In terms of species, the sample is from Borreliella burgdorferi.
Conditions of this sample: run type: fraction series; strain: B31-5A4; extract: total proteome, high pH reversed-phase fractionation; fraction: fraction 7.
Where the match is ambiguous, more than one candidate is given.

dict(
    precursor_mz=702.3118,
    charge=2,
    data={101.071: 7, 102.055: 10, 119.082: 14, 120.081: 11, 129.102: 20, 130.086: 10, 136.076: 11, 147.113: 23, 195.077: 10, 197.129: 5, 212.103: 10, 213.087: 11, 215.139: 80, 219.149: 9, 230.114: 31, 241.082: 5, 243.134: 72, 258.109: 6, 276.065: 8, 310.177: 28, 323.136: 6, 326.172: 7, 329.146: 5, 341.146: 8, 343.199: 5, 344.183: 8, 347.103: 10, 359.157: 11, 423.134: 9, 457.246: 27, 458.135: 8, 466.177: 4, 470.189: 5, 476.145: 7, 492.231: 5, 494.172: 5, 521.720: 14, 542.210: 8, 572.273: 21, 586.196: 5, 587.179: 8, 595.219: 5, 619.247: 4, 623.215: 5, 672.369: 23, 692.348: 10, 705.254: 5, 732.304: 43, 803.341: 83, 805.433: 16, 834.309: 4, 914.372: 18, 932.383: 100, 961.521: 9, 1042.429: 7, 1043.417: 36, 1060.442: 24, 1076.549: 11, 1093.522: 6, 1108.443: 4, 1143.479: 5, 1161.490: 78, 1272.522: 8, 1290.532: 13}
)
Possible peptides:
1) LETQEAC[+57.0215]DFYK [0.99]
Monoisotopic mass: 1402.6075 Da
Error: +1.1 ppm
Matched intensity: 81%
Measured neutral mass: 1402.609 Da
Ions assigned:
147.113	y1
310.177	y2
457.246	y3
572.273	y4
732.304	y5
803.341	y6
932.383	y7
1060.442	y8
1161.490	y9
1290.532	y10
243.134	b2
344.183	b3
129.102	y1-18
130.086	y1-17
914.372	y7-18
1042.429	y8-18
1043.417	y8-17
521.720	y8-18^2
1143.479	y9-18
1272.522	y10-18
326.172	b3-18
215.139	a2
212.103	internal-TQ-18
230.114	internal-TQ
258.109	internal-QE
276.065	internal-C[+57.0215]D
329.146	internal-QEA
341.146	internal-ETQ-18
347.103	internal-AC[+57.0215]D
359.157	internal-ETQ
423.134	internal-C[+57.0215]DF
476.145	internal-EAC[+57.0215]D
494.172	internal-AC[+57.0215]DF
586.196	internal-C[+57.0215]DFY
101.071	immonium Q
102.055	immonium E
120.081	immonium F
136.076	immonium Y